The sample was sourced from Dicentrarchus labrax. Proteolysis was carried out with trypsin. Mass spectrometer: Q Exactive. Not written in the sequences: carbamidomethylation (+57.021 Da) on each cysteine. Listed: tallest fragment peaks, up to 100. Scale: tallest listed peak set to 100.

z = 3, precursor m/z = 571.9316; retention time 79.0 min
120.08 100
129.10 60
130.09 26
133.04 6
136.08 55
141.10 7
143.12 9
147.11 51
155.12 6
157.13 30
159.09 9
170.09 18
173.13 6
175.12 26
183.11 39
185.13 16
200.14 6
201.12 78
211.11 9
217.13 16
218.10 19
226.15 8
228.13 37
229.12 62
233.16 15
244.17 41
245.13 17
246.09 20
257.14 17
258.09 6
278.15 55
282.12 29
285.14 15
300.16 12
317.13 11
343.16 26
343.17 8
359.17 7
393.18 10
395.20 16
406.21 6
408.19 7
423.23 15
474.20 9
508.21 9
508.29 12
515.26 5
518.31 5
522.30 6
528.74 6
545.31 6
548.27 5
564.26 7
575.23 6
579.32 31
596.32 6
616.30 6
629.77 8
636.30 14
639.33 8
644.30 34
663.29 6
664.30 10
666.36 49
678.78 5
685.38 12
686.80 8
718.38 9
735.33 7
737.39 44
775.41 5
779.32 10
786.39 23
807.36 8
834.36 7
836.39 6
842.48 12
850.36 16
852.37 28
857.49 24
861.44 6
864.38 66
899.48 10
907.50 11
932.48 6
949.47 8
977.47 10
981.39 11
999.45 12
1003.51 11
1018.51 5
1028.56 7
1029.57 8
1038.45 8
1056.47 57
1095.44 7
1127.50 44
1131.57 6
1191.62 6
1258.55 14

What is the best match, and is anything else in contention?
IDINMAGFSEKDDMK - confident, 99%

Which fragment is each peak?
y1 (147.11), y2 (278.15), y3 (393.18), y4 (508.21), y5 (636.30), y7 (852.37), y8 (999.45), y9 (1056.47), y9²⁺ (528.74), y10 (1127.50), y10²⁺ (564.26), y11 (1258.55), y11²⁺ (629.77), y12²⁺ (686.80), b2 (229.12), y1-H2O (129.10), y1-NH3 (130.09), y4-NH3²⁺ (246.09), y7-H2O (834.36), y9-H2O (1038.45), b2-H2O (211.11), a2 (201.12), internal NMA (317.13), internal DIN (343.16), internal INM (359.17), internal DINM (474.20), imm. F (120.08)